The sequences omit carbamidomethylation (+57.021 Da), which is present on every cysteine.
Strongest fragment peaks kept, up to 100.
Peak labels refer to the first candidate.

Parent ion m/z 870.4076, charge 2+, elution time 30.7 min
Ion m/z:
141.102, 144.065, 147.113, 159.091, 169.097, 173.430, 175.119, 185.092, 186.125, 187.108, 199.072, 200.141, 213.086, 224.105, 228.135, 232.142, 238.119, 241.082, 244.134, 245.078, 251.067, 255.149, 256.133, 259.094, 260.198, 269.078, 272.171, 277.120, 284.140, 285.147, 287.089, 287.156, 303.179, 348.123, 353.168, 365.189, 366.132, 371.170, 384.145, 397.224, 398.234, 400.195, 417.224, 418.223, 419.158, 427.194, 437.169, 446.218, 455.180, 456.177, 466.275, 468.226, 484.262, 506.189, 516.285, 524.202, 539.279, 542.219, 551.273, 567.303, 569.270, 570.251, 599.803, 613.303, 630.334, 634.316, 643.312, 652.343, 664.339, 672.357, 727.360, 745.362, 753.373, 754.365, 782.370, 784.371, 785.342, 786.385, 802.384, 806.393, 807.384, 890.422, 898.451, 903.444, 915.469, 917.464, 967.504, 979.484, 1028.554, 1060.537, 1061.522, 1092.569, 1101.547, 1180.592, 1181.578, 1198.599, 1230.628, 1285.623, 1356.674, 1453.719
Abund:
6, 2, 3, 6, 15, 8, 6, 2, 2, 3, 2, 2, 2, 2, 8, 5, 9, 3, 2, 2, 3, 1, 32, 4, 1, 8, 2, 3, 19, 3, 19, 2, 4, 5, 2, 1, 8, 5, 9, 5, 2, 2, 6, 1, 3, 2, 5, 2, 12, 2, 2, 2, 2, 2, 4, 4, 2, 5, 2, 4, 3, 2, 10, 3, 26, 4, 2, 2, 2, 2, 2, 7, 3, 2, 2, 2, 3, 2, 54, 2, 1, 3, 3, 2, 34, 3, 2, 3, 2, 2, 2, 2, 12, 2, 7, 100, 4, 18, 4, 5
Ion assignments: y1 +R (175.119); y2 +G (232.142); y3 +A (303.179); y4 +N (417.224); y5 +V (516.285); y6 +N (630.334); y7 +D (745.362); y8 +G (802.384); y9 +L (915.469); y10 +W (1101.547); y10++ (551.273); y11 +P (1198.599); y11++ (599.803); y12 +S (1285.623); y12++ (643.312); y13 +A (1356.674); y14 +P (1453.719); y14++ (727.360); b2 +(+42.01)-ED (287.089); b3 +P (384.145); b4 +A (455.180); b5 +S (542.219); y4-NH3 (400.195); y6-NH3 (613.303); y8-H2O (784.371); y9-NH3 (898.451); y11-H2O (1180.592); y11-NH3 (1181.578); y12-H2O++ (634.316); b2-H2O (269.078); b3-H2O (366.132); b4-H2O (437.169); b5-H2O (524.202); a1 (144.065); a2 (259.094); internal PA-CO (141.102); internal PA (169.097); internal SP (185.092); internal DP (213.086); internal PW (284.140); internal PWL (397.224); internal PWLGD (569.270); W immonium (159.091)
Likeliest peptide: (+42.01)-EDPASPWLGDNVNAGR
Posterior probability: 75%
Not ruled out: another sequence or form (prob. 25%)

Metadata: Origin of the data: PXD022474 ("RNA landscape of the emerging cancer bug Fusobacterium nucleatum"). The sample was taken from Fusobacterium nucleatum subsp. nucleatum ATCC 23726. Conditions of this sample: strain: ATCC 23726. The protease here was trypsin. How were the spectra acquired? On Orbitrap Fusion, using HCD.